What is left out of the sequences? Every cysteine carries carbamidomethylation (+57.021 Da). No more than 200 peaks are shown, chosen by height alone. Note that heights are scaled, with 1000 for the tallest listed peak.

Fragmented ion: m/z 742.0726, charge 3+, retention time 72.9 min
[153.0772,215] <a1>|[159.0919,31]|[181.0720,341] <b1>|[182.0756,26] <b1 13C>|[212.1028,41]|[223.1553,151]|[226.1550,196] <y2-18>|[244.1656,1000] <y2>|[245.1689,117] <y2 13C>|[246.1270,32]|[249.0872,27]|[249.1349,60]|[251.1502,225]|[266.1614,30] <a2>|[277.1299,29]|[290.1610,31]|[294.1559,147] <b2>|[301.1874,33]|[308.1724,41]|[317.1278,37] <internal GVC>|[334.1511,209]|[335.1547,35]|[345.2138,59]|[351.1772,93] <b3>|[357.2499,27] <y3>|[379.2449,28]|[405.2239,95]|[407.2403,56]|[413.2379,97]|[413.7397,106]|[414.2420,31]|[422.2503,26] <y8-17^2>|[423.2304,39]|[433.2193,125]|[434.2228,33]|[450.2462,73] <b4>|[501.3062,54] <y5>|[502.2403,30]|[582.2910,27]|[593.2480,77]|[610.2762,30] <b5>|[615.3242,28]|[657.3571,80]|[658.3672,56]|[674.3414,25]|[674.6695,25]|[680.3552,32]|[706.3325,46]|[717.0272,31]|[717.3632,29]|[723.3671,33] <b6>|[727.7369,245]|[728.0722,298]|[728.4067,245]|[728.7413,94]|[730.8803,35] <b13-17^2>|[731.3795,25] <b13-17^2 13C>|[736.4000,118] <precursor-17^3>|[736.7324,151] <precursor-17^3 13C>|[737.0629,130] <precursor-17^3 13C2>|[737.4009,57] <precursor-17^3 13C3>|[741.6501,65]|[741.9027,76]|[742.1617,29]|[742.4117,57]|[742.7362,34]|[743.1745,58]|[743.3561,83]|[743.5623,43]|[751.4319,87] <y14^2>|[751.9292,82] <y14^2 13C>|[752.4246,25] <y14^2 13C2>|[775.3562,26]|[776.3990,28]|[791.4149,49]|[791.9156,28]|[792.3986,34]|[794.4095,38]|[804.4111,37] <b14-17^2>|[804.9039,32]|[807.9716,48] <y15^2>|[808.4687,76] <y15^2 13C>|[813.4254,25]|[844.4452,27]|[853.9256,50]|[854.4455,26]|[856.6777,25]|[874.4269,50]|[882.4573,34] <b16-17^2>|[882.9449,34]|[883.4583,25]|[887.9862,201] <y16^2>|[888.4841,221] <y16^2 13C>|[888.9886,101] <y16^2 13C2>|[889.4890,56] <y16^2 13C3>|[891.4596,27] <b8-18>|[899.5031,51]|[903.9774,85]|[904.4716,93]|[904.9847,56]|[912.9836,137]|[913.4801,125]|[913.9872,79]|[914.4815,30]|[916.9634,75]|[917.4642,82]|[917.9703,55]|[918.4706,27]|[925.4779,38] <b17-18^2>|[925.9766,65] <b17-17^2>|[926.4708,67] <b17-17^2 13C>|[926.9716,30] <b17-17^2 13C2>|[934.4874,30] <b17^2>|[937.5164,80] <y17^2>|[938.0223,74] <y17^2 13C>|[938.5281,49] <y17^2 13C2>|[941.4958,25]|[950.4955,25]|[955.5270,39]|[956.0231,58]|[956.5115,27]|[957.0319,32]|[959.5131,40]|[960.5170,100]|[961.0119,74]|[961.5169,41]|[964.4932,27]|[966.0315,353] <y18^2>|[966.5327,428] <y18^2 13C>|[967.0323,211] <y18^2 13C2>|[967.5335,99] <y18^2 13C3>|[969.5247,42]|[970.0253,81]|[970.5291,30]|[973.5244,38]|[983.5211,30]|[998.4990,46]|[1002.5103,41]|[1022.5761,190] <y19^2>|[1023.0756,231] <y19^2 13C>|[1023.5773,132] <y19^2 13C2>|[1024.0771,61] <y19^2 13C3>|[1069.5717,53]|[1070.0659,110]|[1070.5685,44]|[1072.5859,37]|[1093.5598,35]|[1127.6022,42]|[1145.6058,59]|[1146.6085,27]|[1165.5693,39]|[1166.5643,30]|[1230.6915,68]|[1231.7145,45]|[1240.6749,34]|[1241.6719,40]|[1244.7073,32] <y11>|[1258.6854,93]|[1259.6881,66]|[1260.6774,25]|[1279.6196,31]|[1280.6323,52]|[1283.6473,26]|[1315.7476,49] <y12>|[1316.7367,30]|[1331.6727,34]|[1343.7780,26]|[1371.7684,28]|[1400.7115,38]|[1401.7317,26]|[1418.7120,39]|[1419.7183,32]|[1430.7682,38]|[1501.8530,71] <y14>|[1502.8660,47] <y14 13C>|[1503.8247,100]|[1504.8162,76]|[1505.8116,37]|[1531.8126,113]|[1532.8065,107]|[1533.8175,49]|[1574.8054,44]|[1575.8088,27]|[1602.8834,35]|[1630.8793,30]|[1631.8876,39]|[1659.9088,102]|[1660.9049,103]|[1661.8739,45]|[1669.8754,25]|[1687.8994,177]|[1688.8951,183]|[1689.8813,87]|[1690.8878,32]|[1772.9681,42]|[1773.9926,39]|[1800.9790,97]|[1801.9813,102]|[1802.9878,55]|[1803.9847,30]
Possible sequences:
1. [Carbamyl]-HLGVCISVANNRLFVGSIPK [tentative, 50%]
2. [Carbamyl]-HIGVCISVANNRLFVGSIPK [tentative, 50%]
Leucine and isoleucine cannot be told apart here.
Observed mass: 2223.196 Da

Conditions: The specimen is from Homo sapiens. Proteins were proteolysed with trypsin. The fragments were produced by HCD.